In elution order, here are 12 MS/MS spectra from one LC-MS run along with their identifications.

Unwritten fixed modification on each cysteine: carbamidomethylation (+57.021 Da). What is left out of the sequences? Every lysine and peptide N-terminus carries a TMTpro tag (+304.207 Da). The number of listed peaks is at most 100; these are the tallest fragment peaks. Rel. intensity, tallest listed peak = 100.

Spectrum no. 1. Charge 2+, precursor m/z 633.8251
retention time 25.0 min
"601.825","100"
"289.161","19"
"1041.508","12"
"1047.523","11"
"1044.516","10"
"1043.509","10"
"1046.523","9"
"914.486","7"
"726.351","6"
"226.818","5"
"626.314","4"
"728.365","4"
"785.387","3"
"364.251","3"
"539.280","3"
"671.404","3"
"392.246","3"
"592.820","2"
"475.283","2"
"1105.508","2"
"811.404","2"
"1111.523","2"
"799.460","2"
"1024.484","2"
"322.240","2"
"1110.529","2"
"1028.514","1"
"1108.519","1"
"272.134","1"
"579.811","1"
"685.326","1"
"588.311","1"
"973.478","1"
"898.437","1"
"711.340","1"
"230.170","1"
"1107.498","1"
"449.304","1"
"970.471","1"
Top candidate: SM(+15.99)PVQDGGR - strong, 90%
Precursor mass error: -0.2 ppm; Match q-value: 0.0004; Measured neutral mass: 1265.636 Da
Fragment annotation: y3-NH3 at 272.134, y3 at 289.161, a1 at 364.251, b1 at 392.246, b2-CH4SO at 475.283, b2 at 539.280, prec-CH4SO++ at 601.825, b4-CH4SO at 671.404, y7-NH3 at 711.340, y7 at 728.365, b5-CH4SO at 799.460, y8-CH4SO at 811.404, b6-CH4SO at 914.486

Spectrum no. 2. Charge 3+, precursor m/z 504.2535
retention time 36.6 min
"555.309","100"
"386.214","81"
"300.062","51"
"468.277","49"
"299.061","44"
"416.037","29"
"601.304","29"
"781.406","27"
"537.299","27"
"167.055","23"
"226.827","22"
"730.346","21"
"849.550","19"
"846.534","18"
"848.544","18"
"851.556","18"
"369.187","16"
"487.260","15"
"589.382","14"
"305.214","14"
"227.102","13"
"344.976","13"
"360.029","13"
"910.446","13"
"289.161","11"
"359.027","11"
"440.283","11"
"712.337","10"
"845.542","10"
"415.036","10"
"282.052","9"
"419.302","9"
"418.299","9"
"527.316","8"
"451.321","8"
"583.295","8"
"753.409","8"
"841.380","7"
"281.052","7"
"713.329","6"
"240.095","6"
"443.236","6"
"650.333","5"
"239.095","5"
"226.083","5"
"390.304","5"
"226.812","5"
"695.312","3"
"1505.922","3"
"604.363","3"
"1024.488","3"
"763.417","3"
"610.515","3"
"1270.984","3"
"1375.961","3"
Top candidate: YSPEENTPGGR - very strong, 99%
Precursor mass error: +0.2 ppm; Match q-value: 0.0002; Measured neutral mass: 1509.739 Da
Fragment annotation: int(PE) at 227.102, y3 at 289.161, whole tag at 305.214, y4-NH3 at 369.187, y4 at 386.214, a1 at 440.283, b1 at 468.277, y5 at 487.260, a2 at 527.316, b2-H2O at 537.299, b2 at 555.309, y6-H2O at 583.295, y6 at 601.304, y7-H2O at 712.337, y7 at 730.346, a4 at 753.409, b4 at 781.406, y8-H2O at 841.380, b5 at 910.446, b6 at 1024.488

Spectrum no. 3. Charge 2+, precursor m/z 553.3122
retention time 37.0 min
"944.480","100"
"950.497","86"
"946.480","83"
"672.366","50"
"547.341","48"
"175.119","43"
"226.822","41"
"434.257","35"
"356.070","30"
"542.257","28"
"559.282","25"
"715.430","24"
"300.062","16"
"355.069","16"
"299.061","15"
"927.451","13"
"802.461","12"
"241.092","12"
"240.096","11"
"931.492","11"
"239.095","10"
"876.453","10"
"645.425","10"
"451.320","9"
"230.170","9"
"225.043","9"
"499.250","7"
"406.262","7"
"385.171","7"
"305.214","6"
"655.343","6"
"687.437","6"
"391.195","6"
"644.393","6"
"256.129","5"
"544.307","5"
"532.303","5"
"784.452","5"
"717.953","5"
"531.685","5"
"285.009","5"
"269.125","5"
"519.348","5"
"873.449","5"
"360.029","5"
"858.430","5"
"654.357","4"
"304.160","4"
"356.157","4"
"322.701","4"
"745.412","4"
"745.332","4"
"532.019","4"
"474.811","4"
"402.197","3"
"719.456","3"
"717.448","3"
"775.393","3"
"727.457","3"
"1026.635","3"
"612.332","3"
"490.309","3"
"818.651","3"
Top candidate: ELPASER - very strong, 99%
Precursor mass error: -0.1 ppm; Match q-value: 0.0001; Measured neutral mass: 1104.610 Da
Fragment annotation: y1 at 175.119, int(PAS) at 256.129, y2 at 304.160, whole tag at 305.214, int(PASE) at 385.171, y3 at 391.195, a1 at 406.262, b1 at 434.257, a2 at 519.348, y5-NH3 at 542.257, prec-H2O++ at 544.307, b2 at 547.341, y5 at 559.282, b3 at 644.393, y6-H2O at 654.357, y6-NH3 at 655.343, y6 at 672.366, a4 at 687.437, b4 at 715.430, b5-H2O at 784.452, b5 at 802.461

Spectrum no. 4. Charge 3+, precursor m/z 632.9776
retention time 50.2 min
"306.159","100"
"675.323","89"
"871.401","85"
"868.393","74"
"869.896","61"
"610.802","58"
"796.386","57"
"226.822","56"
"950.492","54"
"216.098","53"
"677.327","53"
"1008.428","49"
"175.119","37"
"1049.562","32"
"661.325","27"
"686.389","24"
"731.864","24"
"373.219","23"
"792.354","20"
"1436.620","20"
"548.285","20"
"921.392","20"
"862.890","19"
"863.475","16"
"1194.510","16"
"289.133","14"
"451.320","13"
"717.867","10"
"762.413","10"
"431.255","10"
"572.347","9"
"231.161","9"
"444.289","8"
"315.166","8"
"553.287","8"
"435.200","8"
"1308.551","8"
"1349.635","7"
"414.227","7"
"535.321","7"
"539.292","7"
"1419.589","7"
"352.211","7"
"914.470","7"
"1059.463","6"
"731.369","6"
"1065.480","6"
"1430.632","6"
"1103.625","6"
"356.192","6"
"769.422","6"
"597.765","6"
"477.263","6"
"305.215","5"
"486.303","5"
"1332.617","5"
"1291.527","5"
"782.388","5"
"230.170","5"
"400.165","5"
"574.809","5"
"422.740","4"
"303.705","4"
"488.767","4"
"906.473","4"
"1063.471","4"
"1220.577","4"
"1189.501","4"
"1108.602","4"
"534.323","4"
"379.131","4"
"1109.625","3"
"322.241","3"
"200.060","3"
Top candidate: RQNWSEDEIEMR - very strong, 99%
Precursor mass error: -0.6 ppm; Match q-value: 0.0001; Measured neutral mass: 1895.911 Da
Fragment annotation: y1 at 175.119, b1++ at 231.161, y2-NH3 at 289.133, whole tag at 305.215, y2 at 306.159, b3++ at 352.211, y3 at 435.200, b5++ at 488.767, y4 at 548.285, b6++ at 553.287, b2-NH3 at 572.347, b7++ at 610.802, b8++ at 675.323, y5 at 677.327, b3-NH3 at 686.389, b9++ at 731.864, y6 at 792.354, b10++ at 796.386, y7 at 921.392, y8 at 1008.428, y9 at 1194.510, y10-NH3 at 1291.527, y10 at 1308.551, b8-NH3 at 1332.617, b8 at 1349.635, y11-NH3 at 1419.589, y11 at 1436.620

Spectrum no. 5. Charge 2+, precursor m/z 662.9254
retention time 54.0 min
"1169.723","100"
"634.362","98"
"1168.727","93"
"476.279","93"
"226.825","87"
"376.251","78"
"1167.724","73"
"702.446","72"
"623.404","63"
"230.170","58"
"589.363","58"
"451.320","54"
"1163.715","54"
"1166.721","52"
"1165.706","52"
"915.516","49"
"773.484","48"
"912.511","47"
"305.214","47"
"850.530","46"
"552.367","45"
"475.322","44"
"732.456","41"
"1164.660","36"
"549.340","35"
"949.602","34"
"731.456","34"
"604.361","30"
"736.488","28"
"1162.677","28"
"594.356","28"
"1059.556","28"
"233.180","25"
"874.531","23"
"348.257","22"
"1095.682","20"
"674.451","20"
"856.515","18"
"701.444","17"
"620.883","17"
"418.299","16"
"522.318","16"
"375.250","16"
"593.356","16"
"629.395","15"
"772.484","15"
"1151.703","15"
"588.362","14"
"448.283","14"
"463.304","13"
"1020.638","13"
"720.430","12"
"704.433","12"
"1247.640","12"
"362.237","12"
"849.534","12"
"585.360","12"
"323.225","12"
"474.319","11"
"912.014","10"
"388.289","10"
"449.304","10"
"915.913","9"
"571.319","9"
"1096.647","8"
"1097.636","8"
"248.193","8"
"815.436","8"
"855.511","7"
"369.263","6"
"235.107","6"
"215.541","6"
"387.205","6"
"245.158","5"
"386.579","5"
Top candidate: AVNLATK - very strong, 99%
Precursor mass error: -0.7 ppm; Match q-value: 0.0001; Measured neutral mass: 1323.836 Da
Fragment annotation: whole tag at 305.214, a1 at 348.257, b1 at 376.251, y1 at 451.320, b2 at 475.322, y2 at 552.367, b3 at 589.363, y3 at 623.404, a4 at 674.451, b4 at 702.446, y4 at 736.488, b5 at 773.484, y5 at 850.530, b6-H2O at 856.515, b6 at 874.531, y6 at 949.602

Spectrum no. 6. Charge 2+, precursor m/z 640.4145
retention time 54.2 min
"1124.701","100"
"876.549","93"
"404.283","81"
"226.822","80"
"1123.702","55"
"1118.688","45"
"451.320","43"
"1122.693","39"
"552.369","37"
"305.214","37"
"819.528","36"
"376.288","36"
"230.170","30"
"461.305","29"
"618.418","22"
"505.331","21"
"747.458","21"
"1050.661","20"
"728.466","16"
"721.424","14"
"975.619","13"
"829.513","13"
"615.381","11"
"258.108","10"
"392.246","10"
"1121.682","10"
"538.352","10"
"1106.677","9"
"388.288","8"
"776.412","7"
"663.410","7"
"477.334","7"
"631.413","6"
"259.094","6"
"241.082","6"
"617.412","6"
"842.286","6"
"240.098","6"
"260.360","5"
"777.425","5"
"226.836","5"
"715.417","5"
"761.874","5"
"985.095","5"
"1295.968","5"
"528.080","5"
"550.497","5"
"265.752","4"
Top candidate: VGPGLTK - very strong, 98%
Precursor mass error: -1.0 ppm; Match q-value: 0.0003; Measured neutral mass: 1278.814 Da
Fragment annotation: whole tag at 305.214, a1 at 376.288, b1 at 404.283, y1 at 451.320, b2 at 461.305, y2 at 552.369, b4 at 615.381, prec-H2O++ at 631.413, b5 at 728.466, y5 at 819.528, b6 at 829.513, y6 at 876.549

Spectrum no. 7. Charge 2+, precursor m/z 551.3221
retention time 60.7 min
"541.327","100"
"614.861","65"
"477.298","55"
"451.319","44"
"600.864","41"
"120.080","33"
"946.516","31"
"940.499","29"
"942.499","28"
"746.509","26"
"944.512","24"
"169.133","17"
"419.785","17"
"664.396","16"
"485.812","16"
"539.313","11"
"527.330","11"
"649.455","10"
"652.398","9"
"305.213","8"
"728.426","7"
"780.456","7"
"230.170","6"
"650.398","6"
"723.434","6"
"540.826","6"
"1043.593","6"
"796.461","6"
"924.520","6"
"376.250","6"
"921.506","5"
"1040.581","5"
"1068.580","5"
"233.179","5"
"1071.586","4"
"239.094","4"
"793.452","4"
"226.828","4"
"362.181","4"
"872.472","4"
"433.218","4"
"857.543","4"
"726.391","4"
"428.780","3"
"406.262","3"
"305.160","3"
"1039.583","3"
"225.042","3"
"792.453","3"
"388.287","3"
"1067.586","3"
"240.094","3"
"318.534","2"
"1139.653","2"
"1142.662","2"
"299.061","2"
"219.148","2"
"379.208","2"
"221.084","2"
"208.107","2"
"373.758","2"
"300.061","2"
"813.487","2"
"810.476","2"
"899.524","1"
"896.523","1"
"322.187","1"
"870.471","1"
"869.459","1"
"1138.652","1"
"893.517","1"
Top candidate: AYIAGFR - strong, 90%
Precursor mass error: -0.6 ppm; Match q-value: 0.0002; Measured neutral mass: 1100.630 Da
Fragment annotation: imm(F) at 120.080, y2-NH3 at 305.160, whole tag at 305.213, y2 at 322.187, y3-NH3 at 362.181, b1 at 376.250, y3 at 379.208, y4-NH3 at 433.218, b2 at 539.313, b3 at 652.398, b4 at 723.434, y6 at 726.391, b5 at 780.456

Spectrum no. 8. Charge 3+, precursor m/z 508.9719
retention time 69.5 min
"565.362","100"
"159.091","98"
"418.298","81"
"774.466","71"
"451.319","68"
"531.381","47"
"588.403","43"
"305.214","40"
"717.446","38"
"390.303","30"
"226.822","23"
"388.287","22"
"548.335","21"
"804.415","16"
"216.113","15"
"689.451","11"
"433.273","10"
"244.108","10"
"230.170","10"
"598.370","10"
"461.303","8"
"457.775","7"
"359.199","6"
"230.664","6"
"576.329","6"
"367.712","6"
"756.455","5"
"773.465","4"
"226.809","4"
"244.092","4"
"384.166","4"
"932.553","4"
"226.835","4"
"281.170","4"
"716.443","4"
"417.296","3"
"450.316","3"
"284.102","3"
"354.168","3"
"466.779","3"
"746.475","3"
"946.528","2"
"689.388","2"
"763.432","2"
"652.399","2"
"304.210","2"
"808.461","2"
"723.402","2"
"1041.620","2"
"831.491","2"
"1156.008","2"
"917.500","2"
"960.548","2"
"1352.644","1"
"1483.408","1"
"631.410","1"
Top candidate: IIGEGWNK - very strong, 99%
Precursor mass error: -1.2 ppm; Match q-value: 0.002; Measured neutral mass: 1523.894 Da
Fragment annotation: imm(W) at 159.091, int(GW-CO) at 216.113, int(GEG) at 244.092, int(GW) at 244.108, whole tag at 305.214, y3-NH3++ at 367.712, a1 at 390.303, b1 at 418.298, y1 at 451.319, b2 at 531.381, y2-NH3 at 548.335, y2 at 565.362, b3 at 588.403, a4 at 689.451, b4 at 717.446, a5 at 746.475, b5-H2O at 756.455, b5 at 774.466, y4 at 808.461, a6 at 932.553, b6 at 960.548

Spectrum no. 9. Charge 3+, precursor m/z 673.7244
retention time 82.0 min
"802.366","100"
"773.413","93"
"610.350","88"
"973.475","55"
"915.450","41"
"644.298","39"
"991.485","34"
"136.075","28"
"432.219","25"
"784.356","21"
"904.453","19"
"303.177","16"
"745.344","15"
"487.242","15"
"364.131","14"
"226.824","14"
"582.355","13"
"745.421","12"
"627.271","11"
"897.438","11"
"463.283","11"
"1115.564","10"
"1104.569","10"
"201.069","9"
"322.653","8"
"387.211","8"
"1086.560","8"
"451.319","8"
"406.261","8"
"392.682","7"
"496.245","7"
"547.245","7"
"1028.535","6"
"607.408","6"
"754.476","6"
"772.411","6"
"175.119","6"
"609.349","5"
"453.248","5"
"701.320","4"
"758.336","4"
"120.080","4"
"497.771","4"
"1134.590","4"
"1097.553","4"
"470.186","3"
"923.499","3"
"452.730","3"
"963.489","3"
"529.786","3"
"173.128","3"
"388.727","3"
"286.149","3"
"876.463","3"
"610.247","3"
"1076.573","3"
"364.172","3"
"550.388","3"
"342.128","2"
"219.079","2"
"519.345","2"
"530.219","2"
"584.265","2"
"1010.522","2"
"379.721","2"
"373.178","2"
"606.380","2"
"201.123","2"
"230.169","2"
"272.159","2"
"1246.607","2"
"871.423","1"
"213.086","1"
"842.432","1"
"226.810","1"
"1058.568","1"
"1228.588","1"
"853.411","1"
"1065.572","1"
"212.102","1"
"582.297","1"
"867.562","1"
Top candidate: TISTSEAASLFGVK - strong, 90%
Precursor mass error: -1.5 ppm; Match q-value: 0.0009; Measured neutral mass: 2018.151 Da
Fragment annotation: imm(F) at 120.080, b1 at 406.261, y1 at 451.319, b2 at 519.345, y2 at 550.388, b3 at 606.380, y3 at 607.408, y4 at 754.476, y5 at 867.562, b6 at 923.499, b8 at 1065.572, b9-H2O at 1134.590
Likely interfering peptide: TGFYMSLIGTPDEQR (3+), giving y1 at 175.119, y2 at 303.177, y3 at 432.219, b2 at 463.283, y4 at 547.245, b3 at 610.350, y5 at 644.298, y6 at 745.344, b4 at 773.413, y7 at 802.366, b5 at 904.453, y8 at 915.450, b6 at 991.485, y9 at 1028.535, b7 at 1104.569, y10 at 1115.564, y11 at 1246.607

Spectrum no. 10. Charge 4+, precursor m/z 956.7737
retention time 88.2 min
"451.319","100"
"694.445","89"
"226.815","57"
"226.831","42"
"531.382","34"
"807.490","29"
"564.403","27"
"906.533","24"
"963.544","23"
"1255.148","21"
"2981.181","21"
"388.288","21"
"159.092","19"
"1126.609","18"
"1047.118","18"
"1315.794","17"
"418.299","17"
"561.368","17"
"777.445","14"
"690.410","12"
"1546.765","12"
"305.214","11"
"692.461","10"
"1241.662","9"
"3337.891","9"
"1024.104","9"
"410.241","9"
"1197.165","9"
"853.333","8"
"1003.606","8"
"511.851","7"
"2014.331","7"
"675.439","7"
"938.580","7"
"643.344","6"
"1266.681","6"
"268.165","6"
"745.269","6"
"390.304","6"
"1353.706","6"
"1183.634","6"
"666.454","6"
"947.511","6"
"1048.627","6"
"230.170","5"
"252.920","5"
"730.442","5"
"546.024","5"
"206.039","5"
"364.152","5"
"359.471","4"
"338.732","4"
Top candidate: LLYPDGYGTFDWSEGAKPVAAAVDQIK - very strong, 99%
Precursor mass error: +0.1 ppm; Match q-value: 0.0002; Measured neutral mass: 3823.066 Da
Fragment annotation: imm(W) at 159.092, int(PVA) at 268.165, whole tag at 305.214, int(TFD) at 364.152, a1 at 390.304, int(PVAAA) at 410.241, b1 at 418.299, y1 at 451.319, b2 at 531.382, int(GAK) at 561.368, y2 at 564.403, a3 at 666.454, y3-NH3 at 675.439, int(EGAK) at 690.410, y3 at 692.461, b3 at 694.445, y4 at 807.490, b5 at 906.533, y13++ at 938.580, b6 at 963.544, y7 at 1048.627, b7 at 1126.609, b8 at 1183.634, y17++ at 1197.165, b17++ at 1255.148, b9-H2O at 1266.681, y10 at 1315.794, b11 at 1546.765

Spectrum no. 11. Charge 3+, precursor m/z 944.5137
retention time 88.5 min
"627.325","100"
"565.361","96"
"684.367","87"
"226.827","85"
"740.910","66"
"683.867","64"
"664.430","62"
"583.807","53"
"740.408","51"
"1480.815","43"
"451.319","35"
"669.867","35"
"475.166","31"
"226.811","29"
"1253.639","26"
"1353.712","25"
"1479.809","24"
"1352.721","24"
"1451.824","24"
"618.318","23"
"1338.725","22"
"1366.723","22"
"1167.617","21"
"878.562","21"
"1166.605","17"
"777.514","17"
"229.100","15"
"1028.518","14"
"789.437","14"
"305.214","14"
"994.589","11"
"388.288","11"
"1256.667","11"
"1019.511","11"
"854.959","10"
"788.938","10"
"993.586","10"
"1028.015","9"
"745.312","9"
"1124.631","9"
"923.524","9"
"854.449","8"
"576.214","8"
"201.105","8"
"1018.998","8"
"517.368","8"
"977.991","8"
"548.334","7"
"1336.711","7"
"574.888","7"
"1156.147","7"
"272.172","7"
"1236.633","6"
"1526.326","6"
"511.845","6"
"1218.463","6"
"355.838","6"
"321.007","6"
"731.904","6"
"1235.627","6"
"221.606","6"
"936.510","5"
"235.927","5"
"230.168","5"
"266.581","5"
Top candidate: RFSVEGADSILPMMDTLVNK - very strong, 99%
Precursor mass error: -0.9 ppm; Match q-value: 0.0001; Measured neutral mass: 2830.519 Da
Fragment annotation: int(PM-CO) at 201.105, int(PM) at 229.100, whole tag at 305.214, y1 at 451.319, int(PMMD) at 475.166, y2-NH3 at 548.334, y2 at 565.361, int(PMMDT) at 576.214, b8++ at 583.807, b9-H2O++ at 618.318, b9++ at 627.325, y3 at 664.430, b10++ at 683.867, b10++ 13C at 684.367, b11++ at 740.408, b11++ 13C at 740.910, y4 at 777.514, b12++ at 788.938, b12++ 13C at 789.437, b13++ at 854.449, y5 at 878.562, b5 at 923.524, y6 at 993.586, y6 13C at 994.589, b16-H2O++ at 1018.998, b16++ at 1028.015, b16++ 13C at 1028.518, y7 at 1124.631, b8 at 1166.605, b8 13C at 1167.617, b9-H2O at 1235.627, b9-H2O 13C at 1236.633, b9 at 1253.639, a10 at 1338.725, y9 at 1352.721, y9 13C at 1353.712, b10 at 1366.723, b11 at 1479.809, b11 13C at 1480.815

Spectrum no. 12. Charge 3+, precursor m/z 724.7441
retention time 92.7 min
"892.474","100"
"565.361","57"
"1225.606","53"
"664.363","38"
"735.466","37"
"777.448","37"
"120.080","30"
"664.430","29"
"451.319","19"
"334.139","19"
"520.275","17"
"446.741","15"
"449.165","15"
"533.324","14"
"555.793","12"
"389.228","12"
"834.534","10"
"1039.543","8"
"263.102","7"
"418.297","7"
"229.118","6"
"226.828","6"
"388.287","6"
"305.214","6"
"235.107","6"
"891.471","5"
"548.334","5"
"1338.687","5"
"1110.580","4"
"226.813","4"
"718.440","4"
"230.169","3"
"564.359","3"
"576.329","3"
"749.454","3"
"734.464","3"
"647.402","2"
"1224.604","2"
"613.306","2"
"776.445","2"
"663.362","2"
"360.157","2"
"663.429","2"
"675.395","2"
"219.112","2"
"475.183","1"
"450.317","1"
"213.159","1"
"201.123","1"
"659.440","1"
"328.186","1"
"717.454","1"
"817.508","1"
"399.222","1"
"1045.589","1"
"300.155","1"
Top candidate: IDMIDFADLVAVNK - very strong, 99%
Precursor mass error: -2.4 ppm; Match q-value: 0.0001; Measured neutral mass: 2171.210 Da
Fragment annotation: imm(F) at 120.080, int(ID-CO) at 201.123, int(LV) at 213.159, int(FA) at 219.112, int(ID) at 229.118, int(DF-CO) at 235.107, int(DF) at 263.102, int(ADL) at 300.155, whole tag at 305.214, int(DLV) at 328.186, int(DFA) at 334.139, int(DMI) at 360.157, int(ADLV) at 399.222, b1 at 418.297, int(DFAD) at 449.165, y1 at 451.319, int(DMID) at 475.183, b2 at 533.324, y2-NH3 at 548.334, y2 at 565.361, y3-NH3 at 647.402, b3 at 664.363, y3 at 664.430, y4-H2O at 717.454, y4-NH3 at 718.440, y4 at 735.466, a4 at 749.454, b4 at 777.448, y5-NH3 at 817.508, y5 at 834.534, b5 at 892.474, b6 at 1039.543, b7 at 1110.580, b8 at 1225.606, b9 at 1338.687

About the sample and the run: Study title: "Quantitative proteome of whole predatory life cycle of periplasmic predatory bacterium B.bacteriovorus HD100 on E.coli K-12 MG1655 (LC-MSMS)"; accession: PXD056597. Sampled organism(s): Bdellovibrio bacteriovorus HD100. Experimental condition: strain: HD100 and K-12 MG1655; material: cell pellet; genotype: wild type; medium: Ca/HEPES buffer. The protein sample was treated with trypsin for digestion. Which instrument? Orbitrap Fusion Lumos.